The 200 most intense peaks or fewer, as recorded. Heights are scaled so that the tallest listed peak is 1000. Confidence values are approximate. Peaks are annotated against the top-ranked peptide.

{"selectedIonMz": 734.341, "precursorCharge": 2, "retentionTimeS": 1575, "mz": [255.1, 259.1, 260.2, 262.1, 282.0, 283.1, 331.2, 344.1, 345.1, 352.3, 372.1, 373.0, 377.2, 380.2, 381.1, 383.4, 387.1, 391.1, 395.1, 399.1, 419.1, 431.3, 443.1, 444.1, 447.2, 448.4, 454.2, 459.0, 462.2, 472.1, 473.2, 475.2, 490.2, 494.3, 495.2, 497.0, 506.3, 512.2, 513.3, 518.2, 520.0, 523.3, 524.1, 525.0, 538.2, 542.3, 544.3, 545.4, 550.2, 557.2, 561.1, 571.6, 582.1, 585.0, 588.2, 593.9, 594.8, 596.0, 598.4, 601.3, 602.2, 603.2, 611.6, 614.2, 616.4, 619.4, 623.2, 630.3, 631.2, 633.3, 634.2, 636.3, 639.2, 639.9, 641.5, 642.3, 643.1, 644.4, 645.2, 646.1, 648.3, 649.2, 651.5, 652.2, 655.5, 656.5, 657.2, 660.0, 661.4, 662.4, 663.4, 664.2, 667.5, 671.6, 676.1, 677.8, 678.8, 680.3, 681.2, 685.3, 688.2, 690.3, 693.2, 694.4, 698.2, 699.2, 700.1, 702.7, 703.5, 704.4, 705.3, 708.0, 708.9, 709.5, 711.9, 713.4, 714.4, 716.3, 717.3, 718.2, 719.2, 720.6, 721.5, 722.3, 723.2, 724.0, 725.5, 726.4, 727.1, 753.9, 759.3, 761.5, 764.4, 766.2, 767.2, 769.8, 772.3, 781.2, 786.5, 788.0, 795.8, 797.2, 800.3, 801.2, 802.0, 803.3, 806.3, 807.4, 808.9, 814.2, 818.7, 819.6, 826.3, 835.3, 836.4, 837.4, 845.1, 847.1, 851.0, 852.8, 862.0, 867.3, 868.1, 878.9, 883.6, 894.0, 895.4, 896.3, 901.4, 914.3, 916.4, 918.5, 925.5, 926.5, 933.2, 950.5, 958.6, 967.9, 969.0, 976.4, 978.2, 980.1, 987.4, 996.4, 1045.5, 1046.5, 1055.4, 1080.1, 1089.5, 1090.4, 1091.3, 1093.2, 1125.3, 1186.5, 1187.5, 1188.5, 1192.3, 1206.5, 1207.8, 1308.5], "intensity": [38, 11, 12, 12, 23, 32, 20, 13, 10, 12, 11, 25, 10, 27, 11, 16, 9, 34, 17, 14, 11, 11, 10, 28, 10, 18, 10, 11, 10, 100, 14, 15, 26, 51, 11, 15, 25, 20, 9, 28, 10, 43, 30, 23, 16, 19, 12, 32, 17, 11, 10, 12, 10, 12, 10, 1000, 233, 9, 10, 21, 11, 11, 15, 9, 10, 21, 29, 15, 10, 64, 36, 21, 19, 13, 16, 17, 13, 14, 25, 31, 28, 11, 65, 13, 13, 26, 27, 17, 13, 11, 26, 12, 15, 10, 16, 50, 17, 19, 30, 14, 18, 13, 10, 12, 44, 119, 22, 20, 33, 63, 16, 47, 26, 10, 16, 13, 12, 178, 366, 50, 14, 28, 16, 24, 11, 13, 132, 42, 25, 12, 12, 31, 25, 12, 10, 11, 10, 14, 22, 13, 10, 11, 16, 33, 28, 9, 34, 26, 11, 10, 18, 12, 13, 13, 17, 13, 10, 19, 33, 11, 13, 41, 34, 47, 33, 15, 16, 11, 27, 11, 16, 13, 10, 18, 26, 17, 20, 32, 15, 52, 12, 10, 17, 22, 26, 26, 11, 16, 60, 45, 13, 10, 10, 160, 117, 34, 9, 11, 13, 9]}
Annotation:
y4	518.2
y5 +D	633.3
y6 +A	704.4
y7 +Y	867.3
y8 +E	996.4
y12^2	699.2
b5	472.1
b6 +E	601.3
b7 +Y	764.4
precursor-18^2	725.5
b5 13C	473.2
b6 13C	602.2
y6 13C	705.3
Best match: ALASEEYADQQSR
Reliability: 90%
Chemical formula: C60H94N18O25; Calculated mass: 1466.6638 Da; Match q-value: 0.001; Neutral mass: 1466.667 Da

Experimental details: Proteins were subjected to digestion with trypsin. Precursor fragmentation: CID. MS2 resolution: low (0.5 m/z tolerance).